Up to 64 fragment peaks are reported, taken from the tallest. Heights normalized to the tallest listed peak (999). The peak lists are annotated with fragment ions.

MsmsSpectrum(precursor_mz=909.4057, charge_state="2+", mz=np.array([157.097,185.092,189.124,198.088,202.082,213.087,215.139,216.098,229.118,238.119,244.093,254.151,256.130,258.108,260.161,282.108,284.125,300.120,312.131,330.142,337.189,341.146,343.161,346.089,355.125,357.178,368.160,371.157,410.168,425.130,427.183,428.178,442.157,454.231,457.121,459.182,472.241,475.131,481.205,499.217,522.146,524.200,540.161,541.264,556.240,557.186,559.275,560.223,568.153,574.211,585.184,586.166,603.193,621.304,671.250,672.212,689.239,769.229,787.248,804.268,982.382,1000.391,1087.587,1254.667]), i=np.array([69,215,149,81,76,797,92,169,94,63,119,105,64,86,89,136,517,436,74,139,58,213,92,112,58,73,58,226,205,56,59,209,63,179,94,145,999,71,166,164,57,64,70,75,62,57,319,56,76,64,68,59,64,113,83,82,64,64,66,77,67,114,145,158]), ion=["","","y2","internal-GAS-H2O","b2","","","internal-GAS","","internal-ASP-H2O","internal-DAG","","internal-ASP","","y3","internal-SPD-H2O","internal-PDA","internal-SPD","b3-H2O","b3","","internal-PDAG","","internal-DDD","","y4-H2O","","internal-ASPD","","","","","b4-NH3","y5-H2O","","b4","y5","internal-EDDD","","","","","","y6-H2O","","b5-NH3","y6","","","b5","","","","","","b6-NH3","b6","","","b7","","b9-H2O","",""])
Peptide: NSQEDDDLTIGASPDAGL, probability 99%
Modifications: none
Molecular formula: C73H116N20O34
Calculated monoisotopic mass: 1816.7963 Da
Matched intensity: 56%
Bond coverage: 10 of 17
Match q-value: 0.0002
Source protein: Translocon-associated protein subunit alpha (trap-1, Q95XT5)
Residues: 34-51
Taxon: Caenorhabditis elegans
Residues the ladder does not order: N1-S2, L8-A12, P14-D15, G17-L18

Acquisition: The specimen is from Caenorhabditis elegans. Recorded for this sample: strain: syp-4::ha(ie29); gfp::cosa-1(meIs8); genotype: HA-tagged SYP-4, GFP-tagged COSA-1; material: meiotic nuclei from germline; time: young adult (48 hours after L1); medium: peptone-enriched nematode growth medium with E. coli OP50; treatment: bait: anti-HA antibody (SYP-4::HA); extract: anti-HA immunoprecipitation, in-gel digestion. Cleavage enzyme: chymotrypsin.